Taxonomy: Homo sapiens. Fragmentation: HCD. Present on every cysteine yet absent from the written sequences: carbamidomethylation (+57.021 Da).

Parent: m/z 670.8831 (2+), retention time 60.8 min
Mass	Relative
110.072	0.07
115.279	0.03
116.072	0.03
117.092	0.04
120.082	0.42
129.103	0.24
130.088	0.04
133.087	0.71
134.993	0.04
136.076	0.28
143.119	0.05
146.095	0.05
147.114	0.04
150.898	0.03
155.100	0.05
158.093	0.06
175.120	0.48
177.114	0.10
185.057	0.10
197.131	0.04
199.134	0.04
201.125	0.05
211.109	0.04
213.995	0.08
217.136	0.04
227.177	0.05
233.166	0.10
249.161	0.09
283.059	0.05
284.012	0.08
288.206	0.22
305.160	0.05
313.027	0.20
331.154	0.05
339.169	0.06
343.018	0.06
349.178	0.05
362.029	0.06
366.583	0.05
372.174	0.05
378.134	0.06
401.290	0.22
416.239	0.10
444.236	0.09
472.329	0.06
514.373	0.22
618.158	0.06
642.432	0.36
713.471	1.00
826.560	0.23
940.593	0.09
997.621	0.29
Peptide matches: {"DDLGNLAQLLLR": 0.99}
Elemental formula: C58H101N17O19; Calculated mass: 1339.7460 Da; Precursor error: +4.2 ppm; Backbone bonds with an ion: 9 of 11; Protein match: Leucine-rich repeat transmembrane protein FLRT1 (FLRT1, Q9NZU1); Species: Homo sapiens; Order not fixed by the main ion series: D1-L3
Labelled peaks: 158.093 -> y1-NH3 | 175.120 -> y1 | 227.177 -> int(LL) | 288.206 -> y2 | 401.290 -> y3 | 514.373 -> y4 | 642.432 -> y5 | 713.471 -> y6 | 826.560 -> y7 | 940.593 -> y8 | 997.621 -> y9